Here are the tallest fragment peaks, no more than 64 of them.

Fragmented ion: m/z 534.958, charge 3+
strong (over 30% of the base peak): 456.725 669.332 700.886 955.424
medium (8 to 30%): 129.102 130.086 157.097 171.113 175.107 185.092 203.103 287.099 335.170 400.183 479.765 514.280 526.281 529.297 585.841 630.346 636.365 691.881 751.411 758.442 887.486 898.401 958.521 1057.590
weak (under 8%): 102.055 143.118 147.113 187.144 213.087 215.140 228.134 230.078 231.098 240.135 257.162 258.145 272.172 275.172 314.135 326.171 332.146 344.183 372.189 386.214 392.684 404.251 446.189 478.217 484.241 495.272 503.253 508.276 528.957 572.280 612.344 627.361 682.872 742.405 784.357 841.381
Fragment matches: imm E at 102.055, y1-H2O at 129.102, y1-NH3 at 130.086, internal VA-CO at 143.118, y1 at 147.113, internal VA at 171.113, a2 at 175.107, b2-H2O at 185.092, internal TL-CO at 187.144, b2 at 203.103, internal TE-H2O at 213.087, internal TL at 215.140, internal TE at 231.098, y2-H2O at 258.145, b3-H2O at 314.135, internal ETL-H2O at 326.171, b3 at 332.146, internal ETL at 344.183, y3 at 404.251, y8²⁺ at 479.765, internal EKPE at 484.241, precursor-H2O³⁺ at 528.957, y9²⁺ at 529.297, y10²⁺ at 585.841, y11-H2O²⁺ at 627.361, y5 at 630.346, y11²⁺ at 636.365, y12-H2O²⁺ at 691.881, y12²⁺ at 700.886, y13-H2O²⁺ at 742.405, y13²⁺ at 751.411, y6 at 758.442, y7 at 887.486, y8 at 958.521, y9 at 1057.590
Best match: TTETLVAEKPEKEK, near certain
PTMs: none
Molecular formula: C69H119N17O26
Bond coverage: 11 of 13
Neutral mass: 1601.852 Da
Peptide ends: one end was not made by the enzyme
Order not fixed by the main ion series: P10-E11, K12-E13

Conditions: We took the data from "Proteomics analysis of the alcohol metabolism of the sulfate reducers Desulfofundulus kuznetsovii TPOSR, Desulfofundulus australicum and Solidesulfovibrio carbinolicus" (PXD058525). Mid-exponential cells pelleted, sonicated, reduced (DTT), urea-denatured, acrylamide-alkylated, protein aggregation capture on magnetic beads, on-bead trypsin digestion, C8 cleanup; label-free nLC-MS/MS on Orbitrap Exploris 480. Experimental condition: organism: Desulfofundulus kuznetsovii; strain: TPOSR; material: cells; genotype: wild type; treatment: electron donor: lactate (control); dose: 20 mM; time: mid-exponential phase; setting: 55 °C. Cleaved with trypsin. The instrument in this experiment was Orbitrap Exploris 480; ions were fragmented by HCD.